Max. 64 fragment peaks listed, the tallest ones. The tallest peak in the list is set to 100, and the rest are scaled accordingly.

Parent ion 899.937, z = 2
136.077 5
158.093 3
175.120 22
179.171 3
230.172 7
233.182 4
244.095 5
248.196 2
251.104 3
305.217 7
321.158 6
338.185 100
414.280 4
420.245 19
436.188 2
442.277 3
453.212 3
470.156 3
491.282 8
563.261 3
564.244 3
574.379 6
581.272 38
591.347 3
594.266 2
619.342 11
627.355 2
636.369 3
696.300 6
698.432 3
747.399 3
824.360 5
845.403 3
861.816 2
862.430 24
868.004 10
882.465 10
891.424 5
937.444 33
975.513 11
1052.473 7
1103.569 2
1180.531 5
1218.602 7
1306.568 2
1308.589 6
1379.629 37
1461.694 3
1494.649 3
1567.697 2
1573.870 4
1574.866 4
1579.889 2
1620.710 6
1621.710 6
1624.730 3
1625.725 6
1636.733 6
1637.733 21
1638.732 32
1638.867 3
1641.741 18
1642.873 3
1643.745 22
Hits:
1. [+304.2071]-DAQQDLQDQDYR (confidence 99%)
Elemental formula: C68[13C]7H116N20[15N]2O29 | Cleavages seen: 11 of 11 | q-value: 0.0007 | Order taken from the database: none
Peak identities: y2 = 338.19 | y4 = 581.27 | y11 = 1379.63 | y7 = 937.44 | b5 = 862.43 | y1 = 175.12 | b1 = 420.25 | b6 = 975.51 | b3 = 619.34 | b2 = 491.28 | b8 = 1218.60 | y8 = 1052.47 | whole tag = 305.22 | y5 = 696.30 | y2-17 = 321.16 | y10 = 1308.59 | immonium Y = 136.08 | p-17^2+ = 891.42 | y9 = 1180.53 | y6 = 824.36 | internal QD = 244.10 | b10 = 1461.69 | y4-17 = 564.24 | y3 = 453.21 | b5-17 = 845.40 | a3 = 591.35 | b4 = 747.40 | y1-17 = 158.09 | y4-18 = 563.26 | y3-17 = 436.19 | b7 = 1103.57

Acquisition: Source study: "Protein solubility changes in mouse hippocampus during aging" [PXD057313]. Organism of origin: Mus musculus. The sample: run type: fraction series; material: hippocampus; fraction: 8. Digestion protease: trypsin. Precursors were fragmented using HCD; instrument: Orbitrap Exploris 480.